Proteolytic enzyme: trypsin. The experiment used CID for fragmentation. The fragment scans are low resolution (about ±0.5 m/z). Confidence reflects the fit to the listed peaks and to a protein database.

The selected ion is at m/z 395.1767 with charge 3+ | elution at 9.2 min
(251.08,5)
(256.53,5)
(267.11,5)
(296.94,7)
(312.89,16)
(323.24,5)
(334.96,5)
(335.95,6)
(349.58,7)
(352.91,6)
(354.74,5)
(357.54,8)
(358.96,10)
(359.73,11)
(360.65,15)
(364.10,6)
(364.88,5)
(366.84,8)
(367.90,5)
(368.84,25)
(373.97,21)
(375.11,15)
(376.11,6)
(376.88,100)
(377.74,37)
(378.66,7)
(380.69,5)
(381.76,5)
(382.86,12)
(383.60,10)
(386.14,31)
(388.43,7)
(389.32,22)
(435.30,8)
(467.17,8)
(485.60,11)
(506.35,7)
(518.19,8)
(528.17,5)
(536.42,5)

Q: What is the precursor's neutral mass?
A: The calculation (m/z − 1.00728) × 3 returns 1182.508 Da.

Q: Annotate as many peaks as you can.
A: 251.08: b2; 386.14: b8^2+; 389.32: precursor-H2O^3+; 528.17: y4

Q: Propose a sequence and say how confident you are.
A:
  LHM[Oxidation]GGGSDEHK (confidence 95%)

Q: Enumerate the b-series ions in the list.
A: b2 and b8.